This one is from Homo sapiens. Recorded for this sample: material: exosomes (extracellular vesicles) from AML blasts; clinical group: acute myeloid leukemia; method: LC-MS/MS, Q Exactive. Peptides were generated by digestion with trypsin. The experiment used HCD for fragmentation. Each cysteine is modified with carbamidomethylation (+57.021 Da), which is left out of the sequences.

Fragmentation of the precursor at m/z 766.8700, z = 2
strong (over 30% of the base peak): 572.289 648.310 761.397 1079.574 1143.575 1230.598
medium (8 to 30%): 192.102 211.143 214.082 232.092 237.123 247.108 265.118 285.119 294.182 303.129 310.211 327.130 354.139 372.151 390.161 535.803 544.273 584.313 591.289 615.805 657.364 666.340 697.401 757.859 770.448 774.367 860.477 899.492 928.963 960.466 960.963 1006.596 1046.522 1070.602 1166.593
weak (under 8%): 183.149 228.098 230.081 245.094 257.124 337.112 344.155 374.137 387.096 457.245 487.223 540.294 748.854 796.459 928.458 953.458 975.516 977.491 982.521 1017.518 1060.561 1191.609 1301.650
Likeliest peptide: SGSASPM(+15.99)ELLSYFK
How sure: 99%
Other contenders: none found
PTMs: oxidation on M7
Molecular formula: C68H105N15O23S
Precursor error: +1.7 ppm
Backbone bonds with an ion: 10 of 13
Source protein: Myeloperoxidase (MPO, P05164)
Protein's organism: Homo sapiens
Annotation: 294.182 y2, 457.245 y3, 544.273 y4, 657.364 y5, 770.448 y6, 899.492 y7, 1046.522 y8, 1143.575 y9, 572.289 y9^2, 1230.598 y10, 615.805 y10^2, 1301.650 y11, 232.092 b3, 303.129 b4, 390.161 b5, 487.223 b6, 982.521 y8-CH4SO, 1079.574 y9-CH4SO, 540.294 y9-CH4SO^2, 214.082 b3-H2O, 285.119 b4-H2O, 372.151 b5-H2O, 757.859 p-H2O^2, 245.094 int. PM(+15.99), 374.137 int. PM(+15.99)E